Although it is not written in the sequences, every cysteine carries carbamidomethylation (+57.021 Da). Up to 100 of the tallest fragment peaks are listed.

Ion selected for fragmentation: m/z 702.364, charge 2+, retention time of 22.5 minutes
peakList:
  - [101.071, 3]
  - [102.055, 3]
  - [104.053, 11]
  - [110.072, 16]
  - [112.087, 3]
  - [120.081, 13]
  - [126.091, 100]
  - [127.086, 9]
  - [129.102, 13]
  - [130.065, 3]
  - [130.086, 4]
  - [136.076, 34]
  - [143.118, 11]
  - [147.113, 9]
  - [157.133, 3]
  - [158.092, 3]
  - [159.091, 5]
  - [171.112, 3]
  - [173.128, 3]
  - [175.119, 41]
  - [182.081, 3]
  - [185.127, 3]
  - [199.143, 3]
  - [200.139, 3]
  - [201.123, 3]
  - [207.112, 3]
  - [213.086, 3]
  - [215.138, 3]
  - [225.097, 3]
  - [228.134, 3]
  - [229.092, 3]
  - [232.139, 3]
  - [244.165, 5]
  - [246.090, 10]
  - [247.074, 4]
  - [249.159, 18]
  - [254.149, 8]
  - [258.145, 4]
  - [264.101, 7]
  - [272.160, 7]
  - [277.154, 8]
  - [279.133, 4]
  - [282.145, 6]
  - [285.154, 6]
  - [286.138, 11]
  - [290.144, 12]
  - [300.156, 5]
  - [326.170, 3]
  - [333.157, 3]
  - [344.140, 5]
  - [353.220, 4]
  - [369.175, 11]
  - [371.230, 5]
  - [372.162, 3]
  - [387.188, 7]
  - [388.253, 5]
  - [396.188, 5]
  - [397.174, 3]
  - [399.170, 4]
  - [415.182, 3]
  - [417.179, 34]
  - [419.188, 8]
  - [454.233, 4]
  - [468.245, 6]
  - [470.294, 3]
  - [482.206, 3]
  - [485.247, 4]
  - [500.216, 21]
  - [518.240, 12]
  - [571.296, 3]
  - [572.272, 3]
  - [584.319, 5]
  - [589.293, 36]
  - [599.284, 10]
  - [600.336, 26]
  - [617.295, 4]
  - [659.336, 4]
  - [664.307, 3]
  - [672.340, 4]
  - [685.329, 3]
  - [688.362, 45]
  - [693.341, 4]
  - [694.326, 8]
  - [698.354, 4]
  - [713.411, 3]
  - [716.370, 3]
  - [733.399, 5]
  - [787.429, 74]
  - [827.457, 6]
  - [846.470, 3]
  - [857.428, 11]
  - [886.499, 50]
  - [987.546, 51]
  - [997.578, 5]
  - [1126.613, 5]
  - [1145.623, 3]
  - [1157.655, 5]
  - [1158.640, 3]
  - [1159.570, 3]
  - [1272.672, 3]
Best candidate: MDK(+42.01)TVVVAVEDR
Conf.: almost certain, 99%
Not ruled out: none in contention
PTMs: acetylation on K3; Formula: C59H102N16O21S; Monoisotopic mass: 1402.7126 Da; Intensity explained: 64%; Backbone bonds with an ion: 10 of 11; From protein: Small ribosomal subunit protein uS17 (rpsQ, Q9L0D1); Protein positions: 29-40; Protein's organism: Streptomyces coelicolor; Precursor neutral mass: 1402.713 Da; Stretches of unproven order: A8-V9
Annotated peaks: immonium E at 102.055, immonium M at 104.053, immonium R-NH3 at 112.087, immonium K(ac)-NH3 at 126.091, immonium K(ac) at 143.118, y1-NH3 at 158.092, int(VA) at 171.112, int(TV-CO) at 173.128, y1 at 175.119, int(VV) at 199.143, int(TV) at 201.123, int(K(+42.01)T-CO) at 244.165, b2 at 247.074, int(K(+42.01)T-H2O) at 254.149, int(DK(+42.01)-CO) at 258.145, int(K(+42.01)T) at 272.160, int(AVE-H2O) at 282.145, int(DK(+42.01)) at 286.138, y2 at 290.144, int(AVE) at 300.156, int(K(+42.01)TV-H2O) at 353.220, int(DK(+42.01)T-H2O) at 369.175, int(K(+42.01)TV) at 371.230, int(DK(+42.01)T) at 387.188, b3-H2O at 399.170, int(AVED) at 415.182, b3 at 417.179, y3 at 419.188, int(K(+42.01)TVV) at 470.294, b4-H2O at 500.216, y5-NH3 at 572.272, y5 at 589.293, b5-H2O at 599.284, b5 at 617.295, y6 at 688.362, b6-H2O at 698.354, b6 at 716.370, y7 at 787.429, y8 at 886.499, y9 at 987.546, y10 at 1157.655, y11 at 1272.672

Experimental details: Derived from Streptomyces coelicolor. Sample conditions: strain: M145; material: mycelium cells; medium: TSB with 50 mM glucose; time: log phase, 2 days. Enzyme: trypsin. Instrument used: Q Exactive HF-X. Fragmentation used: HCD.